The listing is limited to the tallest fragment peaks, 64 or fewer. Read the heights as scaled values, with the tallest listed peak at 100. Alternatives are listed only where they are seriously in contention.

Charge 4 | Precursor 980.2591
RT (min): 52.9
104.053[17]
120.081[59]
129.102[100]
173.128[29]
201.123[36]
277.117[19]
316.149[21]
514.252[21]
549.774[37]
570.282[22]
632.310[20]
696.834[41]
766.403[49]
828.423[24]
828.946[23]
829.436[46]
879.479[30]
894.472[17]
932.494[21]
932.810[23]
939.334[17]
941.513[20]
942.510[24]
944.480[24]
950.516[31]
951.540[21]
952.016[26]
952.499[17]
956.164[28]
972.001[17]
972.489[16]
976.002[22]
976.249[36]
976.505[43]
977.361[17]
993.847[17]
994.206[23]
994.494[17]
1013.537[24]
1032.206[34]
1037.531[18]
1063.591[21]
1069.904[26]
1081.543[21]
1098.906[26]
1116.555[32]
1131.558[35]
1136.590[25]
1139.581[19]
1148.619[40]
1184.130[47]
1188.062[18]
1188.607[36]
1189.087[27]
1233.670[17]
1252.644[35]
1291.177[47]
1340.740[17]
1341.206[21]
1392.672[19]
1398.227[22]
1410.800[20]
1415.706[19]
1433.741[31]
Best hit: DARPQVVMNQLYKLTSMETSFAVNMLAIHDNRPK (fairly high)
Mods: none | Formula: C170H277N49O51S3 | Calculated mass: 3916.9750 Da | Error: +8.2 ppm | Intensity explained: 36% | Protein: DNA topoisomerase (ATP-hydrolyzing) (Amuc_1286, B2URM6) | Measured neutral mass: 3917.007 Da | Order not fixed by the main ion series: D1-Q10, K13-L14, T15-S16, E18-M25, H29-K34
Matched peaks: 104.053 Imm-M, 120.081 Imm-F, 129.102 y(1)-H2O+, 570.282 b(10)++, 766.403 y(6)+, 828.946 b(14)++, 879.479 y(7)+, 932.494 y(8)-H2O+, 950.516 y(8)+, 972.001 y(17)++, 976.002 precursor-NH3++++, 976.249 precursor-NH3++++ 13C, 976.505 precursor-NH3++++ 13C2, 994.494 b(9)-NH3+, 1037.531 y(18)++, 1063.591 y(9)+, 1131.558 y(20)++, 1139.581 b(10)+, 1252.644 b(11)+, 1415.706 b(12)+

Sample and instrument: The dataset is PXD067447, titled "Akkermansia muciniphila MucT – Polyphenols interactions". The sample under study is from Akkermansia muciniphila ATCC BAA-835. Recorded for this sample: strain: MucT (ATCC BAA-835); material: cells; medium: basal medium; treatment: vehicle control; time: 21 h. Protein cleavage by trypsin. How were the spectra acquired? On Orbitrap Exploris 480, using HCD.